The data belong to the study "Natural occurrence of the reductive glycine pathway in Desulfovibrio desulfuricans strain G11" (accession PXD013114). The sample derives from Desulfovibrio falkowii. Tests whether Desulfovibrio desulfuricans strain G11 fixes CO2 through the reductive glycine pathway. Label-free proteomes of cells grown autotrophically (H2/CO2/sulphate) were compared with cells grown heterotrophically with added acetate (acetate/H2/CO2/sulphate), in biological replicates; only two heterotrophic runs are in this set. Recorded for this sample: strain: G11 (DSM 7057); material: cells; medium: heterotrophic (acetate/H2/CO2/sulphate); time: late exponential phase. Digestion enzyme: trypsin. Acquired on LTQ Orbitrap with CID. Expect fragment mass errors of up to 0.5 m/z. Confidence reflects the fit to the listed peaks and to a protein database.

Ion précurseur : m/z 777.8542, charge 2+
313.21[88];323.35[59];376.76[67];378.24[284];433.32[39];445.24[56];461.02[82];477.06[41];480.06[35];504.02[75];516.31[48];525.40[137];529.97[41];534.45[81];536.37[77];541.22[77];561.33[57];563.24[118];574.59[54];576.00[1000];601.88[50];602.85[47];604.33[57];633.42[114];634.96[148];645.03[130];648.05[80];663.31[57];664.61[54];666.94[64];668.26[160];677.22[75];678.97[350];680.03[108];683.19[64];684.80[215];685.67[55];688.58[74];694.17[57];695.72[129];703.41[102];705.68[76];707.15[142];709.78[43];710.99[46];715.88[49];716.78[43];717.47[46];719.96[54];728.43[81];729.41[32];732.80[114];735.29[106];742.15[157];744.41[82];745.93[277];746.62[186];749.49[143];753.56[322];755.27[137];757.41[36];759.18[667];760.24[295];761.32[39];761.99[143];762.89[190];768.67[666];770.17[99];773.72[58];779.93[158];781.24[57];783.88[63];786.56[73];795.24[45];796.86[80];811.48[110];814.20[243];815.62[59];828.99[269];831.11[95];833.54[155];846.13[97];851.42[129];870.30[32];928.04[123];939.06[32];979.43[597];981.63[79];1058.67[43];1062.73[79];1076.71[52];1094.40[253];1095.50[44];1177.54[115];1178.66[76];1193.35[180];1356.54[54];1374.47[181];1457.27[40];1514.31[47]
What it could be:
- PTYVDPSKC[Propionamide]DGC[Propionamide]K - probable
Formula: C65H103N17O23S2
Error: +5.4 ppm
Share of listed intensity explained: 31%
Bond coverage: 6 of 12
From protein: Adenylyl-sulfate reductase subunit beta (aprB, A0ABQ0E4E0)
Position in protein: 2-14
Species: Desulfovibrio falkowii
Neutral mass: 1553.694 Da
Order not fixed by the main ion series: P1-T2, P6-S7, K8-D10, G11-K13
Annotated peaks: 378.24 y3; 461.02 b4; 576.00 b5; 678.97 y11 2+; 742.15 b7-H2O; 768.67 precursor-H2O 2+; 795.24 y6; 870.30 b8-H2O; 979.43 y8; 1094.40 y9; 1095.50 y9 isotope; 1177.54 b10; 1178.66 b10 isotope; 1193.35 y10; 1356.54 y11